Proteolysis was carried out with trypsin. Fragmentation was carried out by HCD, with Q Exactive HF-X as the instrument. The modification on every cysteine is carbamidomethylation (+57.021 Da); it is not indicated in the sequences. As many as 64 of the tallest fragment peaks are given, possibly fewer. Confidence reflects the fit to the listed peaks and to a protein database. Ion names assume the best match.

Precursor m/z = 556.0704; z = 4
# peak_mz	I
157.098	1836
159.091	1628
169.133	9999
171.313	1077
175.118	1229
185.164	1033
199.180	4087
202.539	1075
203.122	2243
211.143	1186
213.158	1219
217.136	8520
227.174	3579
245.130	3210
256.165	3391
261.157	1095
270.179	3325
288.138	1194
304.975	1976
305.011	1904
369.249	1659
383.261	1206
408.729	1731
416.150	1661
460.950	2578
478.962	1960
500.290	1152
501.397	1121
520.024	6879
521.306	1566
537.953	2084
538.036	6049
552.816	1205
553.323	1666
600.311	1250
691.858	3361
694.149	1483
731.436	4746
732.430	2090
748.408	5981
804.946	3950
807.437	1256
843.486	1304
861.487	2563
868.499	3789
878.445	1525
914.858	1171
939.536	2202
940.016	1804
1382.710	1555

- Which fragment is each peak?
  m/z 521.31: y5
m/z 261.16: y5^2+
m/z 731.44: y7
m/z 868.50: y8
m/z 552.82: y10^2+
m/z 1382.71: y12
m/z 691.86: y12^2+
m/z 748.41: y13^2+
m/z 804.95: y14^2+
m/z 861.49: y15^2+
m/z 939.54: y17^2+
m/z 245.13: b2
m/z 500.29: b5
m/z 217.14: a2
m/z 256.17: int. VGV
m/z 270.18: int. GVI
m/z 288.14: int. MVG
m/z 369.25: int. VGVI
m/z 383.26: int. GVII

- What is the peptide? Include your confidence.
  IMVGVIILYDHVHPLGAFVK
How sure: very strong, 99%

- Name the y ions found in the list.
  y5, y7, y8, y10, y12, y13, y14, y15 and y17.

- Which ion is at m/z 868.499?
  Assignment for m/z 868.499: y8, i.e. the last 8 residues (HPLGAFVK), charge 1+.

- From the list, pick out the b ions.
  b2 and b5.